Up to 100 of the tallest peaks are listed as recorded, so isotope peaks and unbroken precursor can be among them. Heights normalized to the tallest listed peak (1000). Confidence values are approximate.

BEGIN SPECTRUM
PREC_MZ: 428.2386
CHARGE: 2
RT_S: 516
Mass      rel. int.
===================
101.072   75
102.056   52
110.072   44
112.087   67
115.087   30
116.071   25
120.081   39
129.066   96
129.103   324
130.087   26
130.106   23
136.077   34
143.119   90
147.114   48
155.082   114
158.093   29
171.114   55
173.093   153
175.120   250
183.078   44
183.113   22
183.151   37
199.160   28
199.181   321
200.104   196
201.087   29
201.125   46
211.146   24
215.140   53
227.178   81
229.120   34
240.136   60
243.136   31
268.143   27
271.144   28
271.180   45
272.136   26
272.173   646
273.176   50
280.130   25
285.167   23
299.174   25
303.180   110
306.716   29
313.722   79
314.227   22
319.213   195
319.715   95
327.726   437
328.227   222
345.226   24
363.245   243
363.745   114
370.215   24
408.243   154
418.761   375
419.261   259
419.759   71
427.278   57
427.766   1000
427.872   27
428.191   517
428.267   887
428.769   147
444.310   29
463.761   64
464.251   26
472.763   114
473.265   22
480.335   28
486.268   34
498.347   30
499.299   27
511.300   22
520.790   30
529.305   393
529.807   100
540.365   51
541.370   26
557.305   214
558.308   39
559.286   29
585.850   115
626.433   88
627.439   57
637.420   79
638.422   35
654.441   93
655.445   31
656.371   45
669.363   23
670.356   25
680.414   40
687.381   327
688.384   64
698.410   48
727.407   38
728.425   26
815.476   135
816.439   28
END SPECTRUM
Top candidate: GAAVAVDPR [99%]
Modified residues: none | Chemical formula: C36H62N12O12 | Calculated monoisotopic mass: 854.4610 Da | Mass error: +1.9 ppm | Matched intensity: 17% | Stretches of unproven order: G1-A2, V6-D7
Peak labels:
| m/z | ion |
|---|---|
| 101.072 | a2 |
| 112.087 | R-NH3 immonium |
| 129.066 | b2 |
| 158.093 | y1-NH3 |
| 175.120 | y1 |
| 200.104 | b3 |
| 271.180 | a4 |
| 272.173 | y2 |
| 273.176 | y2 13C |
| 299.174 | b4 |
| 370.215 | b5 |
| 486.268 | y4 |
| 557.305 | y5 |
| 558.308 | y5 13C |
| 656.371 | y6 |
| 727.407 | y7 |

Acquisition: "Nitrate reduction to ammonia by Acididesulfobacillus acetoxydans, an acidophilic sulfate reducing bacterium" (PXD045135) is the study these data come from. Organism: Acididesulfobacillus acetoxydans. Recorded for this sample: strain: DSM 29876; material: cells; medium: anoxic basal medium with glycerol and yeast extract; time: mid-exponential phase; treatment: nitrate as electron acceptor (20 mM nitrate). Protease used: trypsin. Measured on Orbitrap Exploris 480 (HCD).